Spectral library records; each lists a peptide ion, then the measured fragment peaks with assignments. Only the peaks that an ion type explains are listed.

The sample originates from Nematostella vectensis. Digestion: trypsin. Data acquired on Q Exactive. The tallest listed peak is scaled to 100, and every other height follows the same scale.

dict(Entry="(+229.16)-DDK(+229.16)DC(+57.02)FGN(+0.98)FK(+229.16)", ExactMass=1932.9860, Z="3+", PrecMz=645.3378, msms=[(230.169, 100, "tag ion"), (932.505, 79, "b4"), (1411.650, 71, "b8"), (523.342, 70, "y2"), (460.222, 39, "b2"), (376.274, 31, "y1"), (345.196, 22, "b1"), (1002.488, 22, "y6"), (1474.769, 21, "y8"), (695.389, 19, "y4"), (1211.609, 17, "a6"), (1092.534, 16, "b5"), (1589.797, 15, "y9"), (120.080, 13, "Imm-F"), (842.459, 9, "y5"), (1296.624, 8, "b7"), (1558.711, 8, "b9"), (1239.600, 8, "b6"), (1064.540, 7, "a5"), (409.242, 7, "b3^2+"), (638.369, 7, "y3"), (1117.516, 7, "y7")])
ID confidence: 99%